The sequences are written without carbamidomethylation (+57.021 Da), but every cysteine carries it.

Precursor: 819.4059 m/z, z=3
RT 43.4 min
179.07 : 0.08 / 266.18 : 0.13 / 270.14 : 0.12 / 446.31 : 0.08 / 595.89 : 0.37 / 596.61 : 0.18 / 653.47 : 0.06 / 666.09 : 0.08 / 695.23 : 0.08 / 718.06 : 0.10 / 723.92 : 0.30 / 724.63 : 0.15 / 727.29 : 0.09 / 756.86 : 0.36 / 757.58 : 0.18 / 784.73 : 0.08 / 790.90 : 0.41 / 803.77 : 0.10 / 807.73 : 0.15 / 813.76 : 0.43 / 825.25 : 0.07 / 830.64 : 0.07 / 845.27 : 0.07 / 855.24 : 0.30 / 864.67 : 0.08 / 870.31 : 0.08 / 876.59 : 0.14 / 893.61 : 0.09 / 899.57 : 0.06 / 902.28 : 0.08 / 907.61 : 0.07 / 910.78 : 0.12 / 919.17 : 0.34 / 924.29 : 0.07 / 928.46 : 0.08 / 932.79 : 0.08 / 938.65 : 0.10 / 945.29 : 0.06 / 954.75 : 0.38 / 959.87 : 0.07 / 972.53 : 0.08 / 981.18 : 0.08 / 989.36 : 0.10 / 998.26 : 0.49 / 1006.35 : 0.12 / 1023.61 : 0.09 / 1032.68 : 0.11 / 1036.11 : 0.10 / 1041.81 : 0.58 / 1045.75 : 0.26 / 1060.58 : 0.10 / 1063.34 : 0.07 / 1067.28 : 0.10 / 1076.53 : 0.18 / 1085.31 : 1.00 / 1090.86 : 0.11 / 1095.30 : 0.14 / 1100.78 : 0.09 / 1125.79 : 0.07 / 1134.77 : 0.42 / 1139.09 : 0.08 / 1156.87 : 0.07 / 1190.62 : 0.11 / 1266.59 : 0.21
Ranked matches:
* STVSSSAQKFQDLGTRTSESPSR [0.99]
Modified residues: none
Molecular formula: C100H166N32O40
Monoisotopic mass: 2455.1939 Da
Cleavages seen: 12 of 22
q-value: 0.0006
Organism: Pogona vitticeps
Precursor neutral mass: 2455.196 Da
Fragment ions:
y4 446.31
y11 1190.62
y11 2+ 595.89
y12 2+ +D 653.47
y14 2+ +FQ 790.90
y15 2+ +K 855.24
y16 2+ +Q 919.17
y17 2+ +A 954.75
y18 2+ +S 998.26
y19 2+ +S 1041.81
y20 2+ +S 1085.31
y20 3+ 723.92
y21 2+ +V 1134.77
y21 3+ 756.86
b9 876.59
b10 +F 1023.61
b12 +QD 1266.59
y10-NH3 1060.58
y19-H2O 2+ 1032.68
y21-H2O 2+ 1125.79
b3-H2O 270.14
b19 2+ or b10-NH3 1006.35
precursor-H2O 3+ 813.76

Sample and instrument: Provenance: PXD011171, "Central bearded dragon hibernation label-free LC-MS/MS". Taxon: Pogona vitticeps. The study profiles transcriptome and proteome changes across the hibernation season in a reptile, the central bearded dragon. Brain, heart and skeletal muscle were taken from three male animals per time point; proteomics compared late hibernation with 2 months post-arousal using label-free quantification. Cleaved with trypsin. The spectra were recorded on Orbitrap Fusion Lumos. Low-resolution MS/MS; allow 0.5 m/z on fragment masses.